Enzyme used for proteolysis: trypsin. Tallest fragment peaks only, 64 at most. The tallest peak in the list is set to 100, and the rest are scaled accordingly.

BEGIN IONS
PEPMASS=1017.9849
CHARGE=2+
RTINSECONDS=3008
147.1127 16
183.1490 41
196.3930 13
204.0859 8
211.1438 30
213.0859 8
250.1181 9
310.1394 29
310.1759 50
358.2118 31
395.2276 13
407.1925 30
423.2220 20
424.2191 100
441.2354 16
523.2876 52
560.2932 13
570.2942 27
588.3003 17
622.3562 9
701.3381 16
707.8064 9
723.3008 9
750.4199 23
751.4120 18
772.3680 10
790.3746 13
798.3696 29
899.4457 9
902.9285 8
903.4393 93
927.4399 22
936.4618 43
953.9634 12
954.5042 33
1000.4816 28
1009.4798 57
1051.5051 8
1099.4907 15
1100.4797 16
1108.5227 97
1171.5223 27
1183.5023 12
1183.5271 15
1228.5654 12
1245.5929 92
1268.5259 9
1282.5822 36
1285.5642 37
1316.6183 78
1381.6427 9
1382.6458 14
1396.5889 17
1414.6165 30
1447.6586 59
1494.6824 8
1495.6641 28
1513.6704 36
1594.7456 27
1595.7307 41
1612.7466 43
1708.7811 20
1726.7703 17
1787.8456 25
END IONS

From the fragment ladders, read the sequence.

The precursor, m/z 1017.9849 with charge state 2+, has neutral mass 2033.955 Da.

The y ions, taken from the C-terminus, build up from water plus a proton (19.018):
y1 147.1127: +128.0949 = K
y2 310.1759: +163.0632 = Y
y3 424.2191: +114.0432 = N
y4 523.2876: +99.0685 = V
y5 622.3562: +99.0686 = V
y6 750.4199: +128.0637 = Q
y ion 1051.5051: +301.0852 = an unread stretch
y ion 1108.5227: +57.0176 = G
y ion 1245.5929: +137.0702 = H
y ion 1316.6183: +71.0254 = A
y ion 1447.6586: +131.0403 = M
y ion 1594.7456: +147.0870 = F
Intact peptide (MH+) less the final y ion: 440.22 = an unread stretch

b ladder, starting at 1.007 for a proton, read from the N-terminus:
b ion 441.2354: +440.2281 = an unread stretch
b ion 588.3003: +147.0649 = F
b ion 790.3746: +202.0743 = a gap consistent with A + M, or D + S
b ion 927.4399: +137.0653 = H
b ion 1099.4907: +172.0508 = a gap consistent with D + G
b ion 1285.5642: +186.0735 = a gap consistent with W, or A + D, or E + G

b 1099.4907 plus y 1051.5051 differs from the neutral mass plus two protons by 115.03 = D

From these steps alone: <440.2281>FMAHGD<186.0735>QVVNYK.

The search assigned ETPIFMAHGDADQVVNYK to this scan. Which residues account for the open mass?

440.2281 Da is ETPI, whose residues add up to 440.227.
186.0735 Da is AD, whose residues add up to 186.064.
Total: 2033.952 Da calculated, 2033.955 Da from the precursor.

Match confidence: 99%
Labelled peaks:
  147.1127 y1
  310.1759 y2
  424.2191 y3
  523.2876 y4
  622.3562 y5
  750.4199 y6
  936.4618 y8
  1051.5051 y9
  1108.5227 y10
  1245.5929 y11
  1316.6183 y12
  1447.6586 y13
  1594.7456 y14
  902.9285 y16++
  441.2354 b4
  588.3003 b5
  790.3746 b7
  927.4399 b8
  1099.4907 b10
  1285.5642 b12
  407.1925 y3-NH3
  1228.5654 y11-NH3
  1787.8456 y16-NH3
  213.0859 b2-H2O
  310.1394 b3-H2O
  423.2220 b4-H2O
  570.2942 b5-H2O
  701.3381 b6-H2O
  772.3680 b7-H2O
  1396.5889 b13-NH3
  1494.6824 b14-H2O
  1495.6641 b14-NH3
  1708.7811 b16-NH3
  899.4457 a8
  1009.4798 prec-NH3++
  183.1490 PI-CO internal
  211.1438 PI internal
  358.2118 PIF internal
  560.2932 PIFMA internal